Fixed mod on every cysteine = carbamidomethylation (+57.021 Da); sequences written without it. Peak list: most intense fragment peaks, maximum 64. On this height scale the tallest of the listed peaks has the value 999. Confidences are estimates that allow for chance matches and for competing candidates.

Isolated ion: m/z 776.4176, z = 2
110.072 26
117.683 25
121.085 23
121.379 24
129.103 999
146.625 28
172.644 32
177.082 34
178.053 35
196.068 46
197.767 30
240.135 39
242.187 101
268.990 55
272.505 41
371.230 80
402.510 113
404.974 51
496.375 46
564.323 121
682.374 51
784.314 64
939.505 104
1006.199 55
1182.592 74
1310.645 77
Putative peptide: LKENQEFVNFRK
Match probability: 90%
Other candidates: none
PTMs: none | Error: +0.1 ppm | Cleavages seen: 4 of 11 | Source protein: Protein NipSnap homolog 2 (Nipsnap2, O55126) | Residues: 139-150 | Stretches of unproven order: L1-K2, N4-Q5, E6-V8, N9-K12
Peak annotations:
y1-H2O+: 129.103
b2+: 242.187
b3+: 371.230
y4+: 564.323
y7+: 939.505
y10+: 1310.645

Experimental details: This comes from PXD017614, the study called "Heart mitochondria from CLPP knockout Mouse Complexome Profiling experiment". Taxon: Mus musculus. The sample: material: heart mitochondria; extract: digitonin, BN-PAGE gel slices. Digestion protease: trypsin. These spectra were measured on Q Exactive. These are deconvoluted peaks, so an ion of higher charge, the precursor included, can appear at its 1+ m/z.